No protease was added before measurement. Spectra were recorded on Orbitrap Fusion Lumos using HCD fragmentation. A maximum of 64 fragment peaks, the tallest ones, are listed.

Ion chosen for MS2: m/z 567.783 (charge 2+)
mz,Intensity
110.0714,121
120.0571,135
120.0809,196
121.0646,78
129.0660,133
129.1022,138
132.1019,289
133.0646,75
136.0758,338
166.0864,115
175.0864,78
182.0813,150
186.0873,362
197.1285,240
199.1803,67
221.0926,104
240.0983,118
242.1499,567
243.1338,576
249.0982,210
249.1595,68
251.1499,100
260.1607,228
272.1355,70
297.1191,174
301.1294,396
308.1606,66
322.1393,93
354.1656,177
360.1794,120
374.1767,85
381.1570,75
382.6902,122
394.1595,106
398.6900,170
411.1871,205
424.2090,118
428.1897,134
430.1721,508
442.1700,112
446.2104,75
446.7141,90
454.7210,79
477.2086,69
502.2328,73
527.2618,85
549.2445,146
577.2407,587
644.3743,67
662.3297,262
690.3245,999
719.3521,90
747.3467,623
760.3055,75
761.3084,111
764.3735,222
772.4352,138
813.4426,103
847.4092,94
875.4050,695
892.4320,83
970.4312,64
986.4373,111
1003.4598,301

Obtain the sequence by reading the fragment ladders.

The precursor at m/z 567.783, charge 2+, has a neutral mass of 1133.551 Da.

Reading from the N-terminal end, the b series starts at a proton (1.007):
b2 301.1294: +300.1221 = a gap, perhaps H + Y, or N + W
b3 430.1721: +129.0427 = E
b4 577.2407: +147.0686 = F
b5 690.3245: +113.0838 = L/I
b6 747.3467: +57.0222 = G
b7 875.4050: +128.0583 = Q
b8 1003.4598: +128.0548 = Q
From the final b ion to the full peptide (MH+, water subtracted): 113.09 = L/I

These steps get as far as <gap 300.1221>EFLGQQL, leaving the gaps open. I and L are not distinguished.

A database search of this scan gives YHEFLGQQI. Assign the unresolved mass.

- YH: calculated 300.122, observed 300.1221
Total: 1133.551 Da calculated, 1133.551 Da from the precursor.

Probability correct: 0.99
Peak assignments: b5 = 690.3245 | b7 = 875.4050 | b6 = 747.3467 | b4 = 577.2407 | y2-NH3 = 243.1338 | y2-H2O = 242.1499 | b3 = 430.1721 | b2 = 301.1294 | internal-GQ = 186.0873 | immonium Y = 136.0758 | b8 = 1003.4598 | y1 = 132.1019 | a5 = 662.3297 | y2 = 260.1607 | immonium F = 120.0809 | a4 = 549.2445 | immonium H = 110.0714 | b8-NH3 = 986.4373 | a7 = 847.4092 | a6 = 719.3521 | internal-HEFL = 527.2618 | b6²⁺ = 374.1767 | b8²⁺ = 502.2328